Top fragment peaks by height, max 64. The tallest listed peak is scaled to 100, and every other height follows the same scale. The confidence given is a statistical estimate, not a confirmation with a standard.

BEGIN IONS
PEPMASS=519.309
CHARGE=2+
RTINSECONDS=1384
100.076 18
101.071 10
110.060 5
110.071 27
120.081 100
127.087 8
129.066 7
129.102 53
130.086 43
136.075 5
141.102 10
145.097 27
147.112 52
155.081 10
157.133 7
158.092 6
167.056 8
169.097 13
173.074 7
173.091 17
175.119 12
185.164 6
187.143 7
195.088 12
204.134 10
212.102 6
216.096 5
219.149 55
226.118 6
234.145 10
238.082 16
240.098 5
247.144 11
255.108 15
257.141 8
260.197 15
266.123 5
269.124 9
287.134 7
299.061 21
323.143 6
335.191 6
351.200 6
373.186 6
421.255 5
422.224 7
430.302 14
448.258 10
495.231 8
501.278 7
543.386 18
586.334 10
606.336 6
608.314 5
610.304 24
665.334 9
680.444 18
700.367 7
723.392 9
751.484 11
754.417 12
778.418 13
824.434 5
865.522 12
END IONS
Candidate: ATNAHLGLLK (prob. 99%)
Formula: C46H80N14O13 | Calculated mass: 1036.6029 Da | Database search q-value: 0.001 | Residues the ladder does not order: A1-T2
Peak annotations:
110.071: imm. H
129.102: y1-H2O+
130.086: y1-NH3+
145.097: a2+
147.112: y1+
155.081: b2-H2O+
173.091: b2+
260.197: y2+
269.124: b3-H2O+
287.134: b3+
323.143: NAH internal
421.255: HLGL internal
430.302: y4+
495.231: b5+
543.386: y5+
608.314: b6+
665.334: b7+
680.444: y6+
751.484: y7+
778.418: b8+
865.522: y8+

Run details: Species sampled: Prorocentrum donghaiense. Conditions of this sample: material: cells (field phytoplankton); setting: coastal sea, dinoflagellate bloom area; extract: tryptic peptides, high-pH reversed-phase fraction. Proteins were digested with trypsin. The spectra come from Q Exactive HF, and fragmentation was by HCD.